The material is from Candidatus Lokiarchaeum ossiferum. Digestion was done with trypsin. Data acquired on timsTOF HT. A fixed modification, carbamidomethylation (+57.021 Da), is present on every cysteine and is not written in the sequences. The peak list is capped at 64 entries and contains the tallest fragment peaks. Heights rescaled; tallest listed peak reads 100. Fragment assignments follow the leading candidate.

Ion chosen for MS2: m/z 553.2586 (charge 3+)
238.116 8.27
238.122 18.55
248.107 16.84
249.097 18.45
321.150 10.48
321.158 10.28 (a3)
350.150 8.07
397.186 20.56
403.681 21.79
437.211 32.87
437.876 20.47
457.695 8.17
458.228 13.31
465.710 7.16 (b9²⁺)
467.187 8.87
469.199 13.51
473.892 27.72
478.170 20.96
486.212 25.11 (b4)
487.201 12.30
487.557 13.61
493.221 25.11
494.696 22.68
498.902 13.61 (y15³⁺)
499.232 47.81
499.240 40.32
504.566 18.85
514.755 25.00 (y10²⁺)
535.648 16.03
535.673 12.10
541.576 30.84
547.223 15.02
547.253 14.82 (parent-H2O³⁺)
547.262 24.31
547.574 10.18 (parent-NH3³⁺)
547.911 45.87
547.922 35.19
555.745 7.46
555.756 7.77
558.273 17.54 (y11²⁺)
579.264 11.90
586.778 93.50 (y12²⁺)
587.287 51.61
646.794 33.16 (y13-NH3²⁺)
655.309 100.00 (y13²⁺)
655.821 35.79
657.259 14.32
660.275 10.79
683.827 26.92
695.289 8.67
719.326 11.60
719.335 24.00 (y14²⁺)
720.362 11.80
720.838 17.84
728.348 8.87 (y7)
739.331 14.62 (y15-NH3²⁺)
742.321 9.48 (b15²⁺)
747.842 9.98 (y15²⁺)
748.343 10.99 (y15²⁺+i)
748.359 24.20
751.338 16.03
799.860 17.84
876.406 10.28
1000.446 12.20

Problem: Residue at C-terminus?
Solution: R, arginine.

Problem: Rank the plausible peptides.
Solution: YGQHGSGSRQSSGHGR - 0.99